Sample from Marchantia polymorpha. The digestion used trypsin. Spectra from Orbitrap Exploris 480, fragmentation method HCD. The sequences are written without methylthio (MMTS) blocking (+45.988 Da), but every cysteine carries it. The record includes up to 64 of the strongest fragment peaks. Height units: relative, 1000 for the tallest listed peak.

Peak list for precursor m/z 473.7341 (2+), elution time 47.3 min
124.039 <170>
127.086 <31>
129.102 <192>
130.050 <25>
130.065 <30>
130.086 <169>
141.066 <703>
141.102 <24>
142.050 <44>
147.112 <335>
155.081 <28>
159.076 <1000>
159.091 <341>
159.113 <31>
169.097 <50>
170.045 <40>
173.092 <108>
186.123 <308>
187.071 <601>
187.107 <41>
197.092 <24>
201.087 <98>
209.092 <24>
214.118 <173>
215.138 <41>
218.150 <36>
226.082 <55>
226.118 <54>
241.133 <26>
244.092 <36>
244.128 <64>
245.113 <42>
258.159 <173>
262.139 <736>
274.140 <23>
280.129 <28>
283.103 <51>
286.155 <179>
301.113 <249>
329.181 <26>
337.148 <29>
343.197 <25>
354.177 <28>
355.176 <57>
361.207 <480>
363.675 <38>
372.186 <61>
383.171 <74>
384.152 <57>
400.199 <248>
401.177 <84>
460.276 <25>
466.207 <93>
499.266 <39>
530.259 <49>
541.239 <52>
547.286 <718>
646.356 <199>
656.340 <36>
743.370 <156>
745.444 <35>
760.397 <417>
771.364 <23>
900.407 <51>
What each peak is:
129.102: y1-H2O
130.086: y1-NH3
147.112: y1
159.076: a2
159.091: W immonium
186.123: internal NV-CO
187.071: b2
214.118: internal NV
226.082: internal EN-H2O
244.092: internal EN
244.128: y2-H2O
245.113: y2-NH3
258.159: internal VW-CO
262.139: y2
283.103: b3-H2O
286.155: internal VW
301.113: b3
343.197: y3-H2O
361.207: y3
372.186: y6-NH3^2
400.199: internal NVW
499.266: internal NVWV
530.259: y4-NH3
547.286: y4
646.356: y5
743.370: y6-NH3
760.397: y6
Best hit: GENVWVDK
Posterior probability: 0.99
Modified residues: none
Molecular formula: C42H63N11O14
Monoisotopic mass: 945.4556 Da
Error: -2.1 ppm
Cleavages seen: 6 of 7
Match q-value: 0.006
Order not shown by the fragments: G1-E2